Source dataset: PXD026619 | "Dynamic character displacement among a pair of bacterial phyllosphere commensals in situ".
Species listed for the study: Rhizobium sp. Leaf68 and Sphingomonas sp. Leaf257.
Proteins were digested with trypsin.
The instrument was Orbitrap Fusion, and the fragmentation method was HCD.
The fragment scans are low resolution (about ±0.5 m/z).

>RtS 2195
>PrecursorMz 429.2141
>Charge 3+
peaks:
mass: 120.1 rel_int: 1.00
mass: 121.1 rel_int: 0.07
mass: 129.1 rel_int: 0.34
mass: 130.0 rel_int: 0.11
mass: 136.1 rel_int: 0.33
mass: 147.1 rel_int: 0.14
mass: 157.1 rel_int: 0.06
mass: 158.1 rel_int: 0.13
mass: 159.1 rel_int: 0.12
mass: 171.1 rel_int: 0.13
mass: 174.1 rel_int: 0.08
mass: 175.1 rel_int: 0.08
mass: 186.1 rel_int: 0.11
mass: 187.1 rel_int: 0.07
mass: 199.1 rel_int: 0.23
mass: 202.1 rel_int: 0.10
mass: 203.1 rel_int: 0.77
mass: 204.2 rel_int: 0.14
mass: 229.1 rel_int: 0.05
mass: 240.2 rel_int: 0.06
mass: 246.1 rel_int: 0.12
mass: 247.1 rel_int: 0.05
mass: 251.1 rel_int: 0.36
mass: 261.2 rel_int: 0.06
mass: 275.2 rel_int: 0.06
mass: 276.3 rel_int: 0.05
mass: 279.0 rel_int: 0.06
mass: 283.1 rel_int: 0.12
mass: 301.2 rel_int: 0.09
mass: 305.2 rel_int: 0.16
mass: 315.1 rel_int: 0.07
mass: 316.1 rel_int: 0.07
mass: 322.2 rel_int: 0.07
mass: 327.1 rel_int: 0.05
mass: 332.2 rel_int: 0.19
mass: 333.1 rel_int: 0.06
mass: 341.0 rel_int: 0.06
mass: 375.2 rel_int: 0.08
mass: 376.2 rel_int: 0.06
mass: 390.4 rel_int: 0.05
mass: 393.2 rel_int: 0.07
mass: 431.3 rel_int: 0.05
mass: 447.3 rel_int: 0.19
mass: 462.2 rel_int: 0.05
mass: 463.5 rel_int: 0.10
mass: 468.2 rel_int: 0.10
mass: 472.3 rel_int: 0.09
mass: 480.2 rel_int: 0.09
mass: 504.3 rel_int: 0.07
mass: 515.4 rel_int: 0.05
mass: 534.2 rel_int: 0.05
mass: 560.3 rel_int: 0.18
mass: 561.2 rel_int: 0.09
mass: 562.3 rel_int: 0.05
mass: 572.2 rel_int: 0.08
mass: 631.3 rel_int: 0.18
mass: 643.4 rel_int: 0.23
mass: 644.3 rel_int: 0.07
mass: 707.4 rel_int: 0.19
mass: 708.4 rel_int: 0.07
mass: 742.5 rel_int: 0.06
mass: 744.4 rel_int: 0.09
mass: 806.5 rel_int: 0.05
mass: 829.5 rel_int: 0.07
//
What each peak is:
* 147.1 = y1 +K
* 275.2 = y2 +K
* 332.2 = y3 +G
* 447.3 = y4 +D
* 560.3 = y5 +L
* 707.4 = y6 +M[Oxidation]
* 806.5 = y7 +V
* 504.3 = y9++ +NS
* 279.0 = b2 +FM
* 393.2 = b3 +N
* 480.2 = b4 +S
* 129.1 = y1-H2O
* 261.2 = b2-H2O
* 375.2 = b3-H2O
* 462.2 = b4-H2O
* 251.1 = a2
* 120.1 = Imm-F
* 708.4 = y6 13C
First choice: FMNSVM[Oxidation]LDGKK (prob. 99%)
Chemical formula: C55H92N14O17S2
Calculated mass: 1284.6206 Da
Error: -0.1 ppm
Intensity explained: 39%
Backbone bonds with an ion: 9 of 10
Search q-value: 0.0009
Order taken from the database: F1-M2